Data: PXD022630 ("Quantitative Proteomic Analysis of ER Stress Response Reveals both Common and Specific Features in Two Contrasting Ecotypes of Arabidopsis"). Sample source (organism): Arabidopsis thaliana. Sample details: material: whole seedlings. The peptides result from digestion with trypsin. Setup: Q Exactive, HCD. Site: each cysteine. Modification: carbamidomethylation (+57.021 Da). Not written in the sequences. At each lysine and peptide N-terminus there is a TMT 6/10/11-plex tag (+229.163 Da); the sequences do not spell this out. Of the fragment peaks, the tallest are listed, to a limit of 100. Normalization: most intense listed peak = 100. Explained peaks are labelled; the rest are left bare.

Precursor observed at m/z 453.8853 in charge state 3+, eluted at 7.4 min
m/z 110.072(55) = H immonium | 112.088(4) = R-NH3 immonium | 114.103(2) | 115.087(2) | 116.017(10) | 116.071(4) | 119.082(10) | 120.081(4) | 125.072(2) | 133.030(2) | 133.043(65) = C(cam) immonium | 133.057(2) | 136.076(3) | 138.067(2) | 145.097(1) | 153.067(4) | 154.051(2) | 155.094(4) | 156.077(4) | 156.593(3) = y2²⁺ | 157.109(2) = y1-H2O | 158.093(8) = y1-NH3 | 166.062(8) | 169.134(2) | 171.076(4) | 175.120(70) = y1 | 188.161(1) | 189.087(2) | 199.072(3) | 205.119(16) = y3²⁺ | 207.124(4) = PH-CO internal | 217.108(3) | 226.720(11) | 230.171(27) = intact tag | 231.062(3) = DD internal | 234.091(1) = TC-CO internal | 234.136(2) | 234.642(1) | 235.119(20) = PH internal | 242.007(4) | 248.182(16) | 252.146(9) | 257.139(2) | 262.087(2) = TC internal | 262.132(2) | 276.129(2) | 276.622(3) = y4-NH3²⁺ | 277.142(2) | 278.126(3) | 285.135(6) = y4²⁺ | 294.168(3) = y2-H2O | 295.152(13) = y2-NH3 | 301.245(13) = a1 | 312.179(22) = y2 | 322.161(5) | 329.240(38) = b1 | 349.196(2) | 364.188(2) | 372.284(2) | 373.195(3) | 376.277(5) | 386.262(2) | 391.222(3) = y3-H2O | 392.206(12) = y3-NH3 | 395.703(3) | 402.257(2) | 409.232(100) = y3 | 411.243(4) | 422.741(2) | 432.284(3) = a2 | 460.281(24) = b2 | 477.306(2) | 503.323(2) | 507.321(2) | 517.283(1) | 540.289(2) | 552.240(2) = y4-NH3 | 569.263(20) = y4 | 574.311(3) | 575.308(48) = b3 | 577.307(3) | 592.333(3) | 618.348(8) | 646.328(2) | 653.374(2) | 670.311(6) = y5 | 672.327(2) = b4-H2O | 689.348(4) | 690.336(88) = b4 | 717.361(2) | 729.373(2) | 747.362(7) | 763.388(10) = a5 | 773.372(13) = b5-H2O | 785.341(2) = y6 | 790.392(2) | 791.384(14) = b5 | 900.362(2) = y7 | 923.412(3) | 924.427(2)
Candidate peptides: {"VMDDTCPHR": 0.99}
Mods: only the fixed ones
Theoretical neutral mass: 1358.6274 Da
Error: +4.9 ppm
Cleavages seen: 8 of 8
Order not shown by the fragments: none